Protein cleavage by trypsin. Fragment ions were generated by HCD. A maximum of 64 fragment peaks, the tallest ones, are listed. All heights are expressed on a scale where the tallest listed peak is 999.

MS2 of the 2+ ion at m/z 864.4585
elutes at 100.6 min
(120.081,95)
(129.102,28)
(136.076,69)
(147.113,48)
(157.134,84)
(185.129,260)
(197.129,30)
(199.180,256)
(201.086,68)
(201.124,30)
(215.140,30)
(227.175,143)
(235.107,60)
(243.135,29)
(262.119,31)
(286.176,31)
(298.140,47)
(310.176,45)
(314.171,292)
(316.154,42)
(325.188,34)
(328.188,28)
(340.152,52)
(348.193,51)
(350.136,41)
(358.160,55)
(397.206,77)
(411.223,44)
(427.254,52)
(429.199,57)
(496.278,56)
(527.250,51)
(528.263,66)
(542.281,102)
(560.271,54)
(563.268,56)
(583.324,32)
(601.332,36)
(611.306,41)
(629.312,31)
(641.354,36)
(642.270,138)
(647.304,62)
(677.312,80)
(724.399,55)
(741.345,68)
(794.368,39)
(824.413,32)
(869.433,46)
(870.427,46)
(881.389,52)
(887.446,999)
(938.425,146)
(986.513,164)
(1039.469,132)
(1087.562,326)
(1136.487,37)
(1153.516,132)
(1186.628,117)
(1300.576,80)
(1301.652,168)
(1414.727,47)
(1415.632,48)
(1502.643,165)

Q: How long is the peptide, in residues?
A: 16 residues long.

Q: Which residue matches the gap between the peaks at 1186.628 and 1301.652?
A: They sit 115.024 apart, and that matches aspartate (D) (residue mass 115.027).

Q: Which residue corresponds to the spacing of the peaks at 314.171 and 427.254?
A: A difference of 113.083 is observed; it matches leucine or isoleucine (L/I), residue mass 113.084.

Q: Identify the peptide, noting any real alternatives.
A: LAELDVTVPINSDDVK
Conf.: very high, 99%
Other possibilities: none

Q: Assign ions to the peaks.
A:
y(1)-H2O	129.102
y(1)	147.113
a(2)	157.134
b(2)	185.129
int VP	197.129
int AE	201.086
int VT	201.124
int EL-CO	215.140
int EL	243.135
a(3)	286.176
b(3)	314.171
int PIN	325.188
int LDV	328.188
int ELD-H2O	340.152
int ELD	358.160
b(4)	427.254
int AELD	429.199
int PINSD	527.250
b(5)	542.281
y(5)	563.268
b(6)	641.354
int PINSDD	642.270
y(6)	677.312
y(8)-H2O	869.433
y(8)-NH3	870.427
y(8)	887.446
y(9)	986.513
y(10)	1087.562
y(11)	1186.628
y(12)	1301.652
y(13)	1414.727